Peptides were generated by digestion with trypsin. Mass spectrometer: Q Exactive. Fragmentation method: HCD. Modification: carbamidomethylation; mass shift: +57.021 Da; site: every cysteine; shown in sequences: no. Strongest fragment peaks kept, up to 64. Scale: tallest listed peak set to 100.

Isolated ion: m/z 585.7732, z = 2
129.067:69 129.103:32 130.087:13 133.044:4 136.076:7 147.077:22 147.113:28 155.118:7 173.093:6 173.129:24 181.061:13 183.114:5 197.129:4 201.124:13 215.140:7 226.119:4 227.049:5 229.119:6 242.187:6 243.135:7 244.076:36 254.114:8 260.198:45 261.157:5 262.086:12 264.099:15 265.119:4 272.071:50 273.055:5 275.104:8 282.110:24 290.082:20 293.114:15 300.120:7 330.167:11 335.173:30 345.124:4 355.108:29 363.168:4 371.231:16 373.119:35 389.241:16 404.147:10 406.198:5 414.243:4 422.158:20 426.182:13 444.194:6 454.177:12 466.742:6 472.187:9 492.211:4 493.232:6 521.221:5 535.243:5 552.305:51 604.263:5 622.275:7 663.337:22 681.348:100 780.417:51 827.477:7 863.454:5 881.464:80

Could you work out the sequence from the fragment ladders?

Precursor record: m/z 585.7732 | charge 2+ | neutral mass 1169.532 Da.

y ladder (C-terminus first), start = water + proton (19.018):
y1 147.113: +128.095 = K
y2 260.198: +113.085 = L/I
y3 389.241: +129.043 = E
y4 552.305: +163.064 = Y
y5 681.348: +129.043 = E
y6 780.417: +99.069 = V
y7 881.464: +101.047 = T
From the end of the y ladder to the whole peptide (MH+): 289.08 = maybe C(+57.02) + E; order not shown

Together the steps give <289.08>TVEYELK, with each open stretch written as its mass. L is written for L/I.

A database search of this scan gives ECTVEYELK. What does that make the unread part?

289.08 Da is EC[Carbamidomethyl], whose residues add up to 289.073.
Whole peptide: calculated 1169.527 Da, measured 1169.532.

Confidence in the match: 99%
What each peak is: {"129.103": "y1-H2O", "130.087": "y1-NH3", "133.044": "C(cam) immonium", "136.076": "Y immonium", "147.113": "y1", "173.129": "int. TV-CO", "183.114": "int. TV-H2O", "201.124": "int. TV", "215.140": "int. EL-CO", "229.119": "int. VE", "242.187": "y2-H2O", "243.135": "int. EL", "260.198": "y2", "262.086": "a2", "265.119": "int. EY-CO", "272.071": "b2-H2O", "275.104": "int. EY-H2O", "290.082": "b2", "293.114": "int. EY", "330.167": "int. TVE", "371.231": "y3-H2O", "373.119": "b3-H2O", "389.241": "y3", "404.147": "int. EYE-H2O", "406.198": "int. YEL", "422.158": "int. EYE", "472.187": "b4-H2O", "493.232": "int. TVEY", "535.243": "int. EYEL", "552.305": "y4", "663.337": "y5-H2O", "681.348": "y5", "780.417": "y6", "863.454": "y7-H2O", "881.464": "y7"}